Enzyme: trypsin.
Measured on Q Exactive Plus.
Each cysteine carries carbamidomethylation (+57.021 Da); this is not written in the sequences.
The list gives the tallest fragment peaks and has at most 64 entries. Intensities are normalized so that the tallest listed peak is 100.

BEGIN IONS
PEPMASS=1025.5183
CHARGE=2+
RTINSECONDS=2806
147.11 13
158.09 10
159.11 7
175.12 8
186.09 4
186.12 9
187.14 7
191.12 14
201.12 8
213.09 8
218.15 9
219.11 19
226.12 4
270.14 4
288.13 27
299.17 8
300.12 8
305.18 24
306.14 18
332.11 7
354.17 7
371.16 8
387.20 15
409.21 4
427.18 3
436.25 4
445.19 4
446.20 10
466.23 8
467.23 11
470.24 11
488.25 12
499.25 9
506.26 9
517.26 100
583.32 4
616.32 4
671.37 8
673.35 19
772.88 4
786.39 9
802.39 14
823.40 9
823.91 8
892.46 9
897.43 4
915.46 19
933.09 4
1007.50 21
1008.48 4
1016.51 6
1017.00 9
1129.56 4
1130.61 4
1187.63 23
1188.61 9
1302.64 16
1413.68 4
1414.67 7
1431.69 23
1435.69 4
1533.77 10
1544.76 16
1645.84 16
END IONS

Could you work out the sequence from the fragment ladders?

The uncharged mass of the precursor at m/z 1025.5183 (2+) is 2049.022 Da.

y series read C-terminus first; origin at water plus a proton (19.018):
y1 147.11: +128.09 = K
y2 218.15: +71.04 = A
y3 305.18: +87.03 = S
y5 517.26: +212.08 = tentatively D + P, order unknown
y6 616.32: +99.06 = V
y7 673.35: +57.03 = G
y8 802.39: +129.04 = E
y9 915.46: +113.07 = L/I
y? 1130.61: +215.15 = residues not identified by this step
y? 1187.63: +57.02 = G
y? 1302.64: +115.01 = D
y? 1431.69: +129.05 = E
y? 1544.76: +113.07 = L/I
MH+ exceeds the last y ion by 505.27, corresponding to residues not identified by this step

b series, reading in from the N-terminus, initial value a proton (1.007):
b2 219.11: +218.10 = tentatively A + F, order unknown
b3 306.14: +87.03 = S
b5 506.26: +200.12 = tentatively L/I + S, or T + V, order unknown
b? 1533.77: +1027.51 = residues not identified by this step

That gives (218.10 Da)S(200.12 Da)LEDG(215.15 Da)LEGV(212.08 Da)SAK; these steps do not settle the rest. Each L may be isoleucine.

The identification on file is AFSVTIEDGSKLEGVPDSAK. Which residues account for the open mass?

AF accounts for the 218.10 gap (calc. 218.106).
VT accounts for the 200.12 gap (calc. 200.116).
SK accounts for the 215.15 gap (calc. 215.127).
PD accounts for the 212.08 gap (calc. 212.080).
The whole peptide comes to 2049.027 Da, against 2049.022 measured.

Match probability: 0.99
Peak annotations: 147.11 -> y1+; 191.12 -> a2+; 201.12 -> y2-NH3+; 213.09 -> int PD; 218.15 -> y2+; 219.11 -> b2+; 288.13 -> b3-H2O+; 305.18 -> y3+; 306.14 -> b3+; 371.16 -> int PDSA; 387.20 -> b4-H2O+; 488.25 -> b5-H2O+; 499.25 -> y5-H2O+; 506.26 -> b5+; 517.26 -> y5+; 616.32 -> y6+; 673.35 -> y7+; 772.88 -> y15++; 802.39 -> y8+; 823.40 -> y16++; 915.46 -> y9+; 1016.51 -> p-H2O++; 1017.00 -> p-NH3++; 1130.61 -> y11+; 1187.63 -> y12+; 1302.64 -> y13+; 1413.68 -> y14-H2O+; 1414.67 -> y14-NH3+; 1431.69 -> y14+; 1533.77 -> b15+; 1544.76 -> y15+; 1645.84 -> y16+